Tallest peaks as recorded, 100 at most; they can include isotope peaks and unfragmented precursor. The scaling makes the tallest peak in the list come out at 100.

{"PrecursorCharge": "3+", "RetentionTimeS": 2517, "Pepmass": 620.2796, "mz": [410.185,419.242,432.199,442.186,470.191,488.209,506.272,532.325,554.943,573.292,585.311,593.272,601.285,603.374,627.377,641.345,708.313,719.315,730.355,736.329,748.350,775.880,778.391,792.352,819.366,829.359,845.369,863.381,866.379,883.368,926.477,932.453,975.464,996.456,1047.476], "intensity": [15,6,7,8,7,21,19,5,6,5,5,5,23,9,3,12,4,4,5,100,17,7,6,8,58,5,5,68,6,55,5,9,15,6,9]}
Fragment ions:
- 506.272: y3
- 736.329: y5
- 883.368: y6
- 442.186: y6²⁺
- 996.456: y7
- 488.209: b4
- 601.285: b5
- 748.350: b6
- 863.381: b7
- 432.199: b7²⁺
- 719.315: y5-NH3
- 819.366: y6-CH4SO
- 410.185: y6-CH4SO²⁺
- 932.453: y7-CH4SO
- 1047.476: y8-CH4SO
- 470.191: b4-H2O
- 730.355: b6-H2O
- 845.369: b7-H2O
- 573.292: a5
Best hit: DEKDLFDIM[Oxidation]DDW[Dioxidation]LR
P(correct): 40%
Other candidates: something else, probability 60%

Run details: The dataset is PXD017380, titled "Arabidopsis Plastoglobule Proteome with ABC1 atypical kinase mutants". Sample source (organism): Arabidopsis thaliana. Sample conditions: strain: Col-0; time: 2.5 weeks growth; medium: soil, 16 hour photoperiod. Proteins were proteolysed with trypsin. MS/MS acquired on Q Exactive.